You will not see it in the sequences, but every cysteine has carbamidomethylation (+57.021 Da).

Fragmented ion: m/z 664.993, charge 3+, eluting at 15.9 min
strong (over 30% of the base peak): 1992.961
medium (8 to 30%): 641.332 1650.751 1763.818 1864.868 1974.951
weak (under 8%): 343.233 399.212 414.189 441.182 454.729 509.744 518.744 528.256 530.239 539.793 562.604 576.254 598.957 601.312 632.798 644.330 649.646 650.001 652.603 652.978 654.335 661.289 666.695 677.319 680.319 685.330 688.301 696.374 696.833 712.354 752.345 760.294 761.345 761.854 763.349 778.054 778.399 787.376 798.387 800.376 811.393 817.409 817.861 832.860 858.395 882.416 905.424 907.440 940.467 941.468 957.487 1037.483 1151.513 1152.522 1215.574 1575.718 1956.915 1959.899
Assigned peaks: 399.212 = y3 +SHR | 528.256 = y4 +E | 641.332 = y5 +L | 778.399 = y6 +H | 907.440 = y7 +E | 518.744 = y8²⁺ +E | 1151.513 = y9 +D | 576.254 = y9²⁺ | 632.798 = y10²⁺ +L | 696.833 = y11²⁺ +Q | 761.345 = y12²⁺ +E | 1650.751 = y13 +E | 1763.818 = y14 +I | 882.416 = y14²⁺ | 1864.868 = y15 +T | 343.233 = b3 +KTI | 601.312 = b5 +EE | 957.487 = b8 +QLD | 1215.574 = b10 +EE | 509.744 = y8-H2O²⁺ | 752.345 = y12-H2O²⁺ | 712.354 = b6-NH3 | 940.467 = b8-NH3 | 1992.961 = precursor | 941.468 = b8-NH3 M+1
Leading candidate: KTIEEQLDEEHLESHR (prob. 99%)
PTMs: none; Molecular formula: C83H133N25O32; Theoretical neutral mass: 1991.9548 Da; Cleavages seen: 13 of 15; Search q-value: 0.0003; Organism: Mus musculus; Specificity: one end was not made by the enzyme

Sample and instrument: The sample under study is from Mus musculus. Sample conditions: material: bone marrow myeloma cells; treatment: immunoprecipitation with anti-YBX1 antibody; extract: YBX1 immunoprecipitate, in-gel trypsin digest. The proteins underwent trypsin digestion. Instrument used: Q Exactive HF. Fragmentation used: CID.